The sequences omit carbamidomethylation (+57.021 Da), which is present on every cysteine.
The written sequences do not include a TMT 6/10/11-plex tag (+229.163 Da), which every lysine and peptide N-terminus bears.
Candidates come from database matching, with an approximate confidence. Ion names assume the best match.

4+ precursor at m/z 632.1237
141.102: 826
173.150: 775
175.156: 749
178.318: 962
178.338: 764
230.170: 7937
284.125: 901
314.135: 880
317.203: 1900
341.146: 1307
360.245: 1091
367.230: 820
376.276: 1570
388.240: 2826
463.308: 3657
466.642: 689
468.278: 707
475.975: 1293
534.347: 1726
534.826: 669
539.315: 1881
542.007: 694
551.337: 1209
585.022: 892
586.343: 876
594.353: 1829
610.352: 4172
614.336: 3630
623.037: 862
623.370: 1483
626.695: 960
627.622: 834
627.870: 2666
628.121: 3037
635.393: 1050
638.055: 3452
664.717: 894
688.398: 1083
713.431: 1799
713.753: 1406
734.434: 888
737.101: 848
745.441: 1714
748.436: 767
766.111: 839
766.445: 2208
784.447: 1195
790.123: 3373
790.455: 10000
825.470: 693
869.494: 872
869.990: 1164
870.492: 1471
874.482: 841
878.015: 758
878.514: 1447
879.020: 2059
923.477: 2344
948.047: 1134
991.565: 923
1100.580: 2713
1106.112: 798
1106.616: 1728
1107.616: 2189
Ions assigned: 376.276 (y1) | 463.308 (y2) | 534.347 (y3) | 745.441 (y5) | 874.482 (y6) | 1100.580 (y8) | 638.055 (y11+++) | 737.101 (y14+++) | 317.203 (b1) | 388.240 (b2) | 614.336 (b4) | 534.826 (b6++) | 475.975 (b7+++) | 551.337 (b9+++) | 594.353 (b10+++) | 948.047 (b11++) | 664.717 (b12+++) | 688.398 (b13+++) | 360.245 (a2) | 586.343 (a4) | 627.622 (precursor-H2O++++) | 627.870 (precursor-NH3++++) | 341.146 (int ENP) | 230.170 (intact tag) | 628.121 (precursor-NH3++++ 13C)
Putative peptide: SAPEPKKPEENPASK
Posterior probability: 99%
Mods: only the fixed ones
Chemical formula: C101[13C]16H193N23[15N]4O33
Calculated monoisotopic mass: 2524.4672 Da
Bonds covered: 11 of 14
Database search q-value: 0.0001
Protein match: Eukaryotic translation initiation factor 4B (EIF4B, P23588)
Protein positions: 572-586
Taxon: Homo sapiens
Residues the ladder does not order: P3-E4, P5-K6, P8-E9

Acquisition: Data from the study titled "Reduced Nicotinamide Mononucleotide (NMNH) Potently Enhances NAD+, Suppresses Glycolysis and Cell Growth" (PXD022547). Organism(s): Homo sapiens. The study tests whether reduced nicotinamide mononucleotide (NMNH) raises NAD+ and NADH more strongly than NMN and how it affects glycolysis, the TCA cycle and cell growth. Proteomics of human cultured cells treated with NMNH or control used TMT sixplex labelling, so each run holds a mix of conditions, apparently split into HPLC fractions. Sample conditions: material: cultured cells. The enzyme used for digestion was trypsin. Fragmentation was carried out by HCD, with Orbitrap Fusion Lumos as the instrument.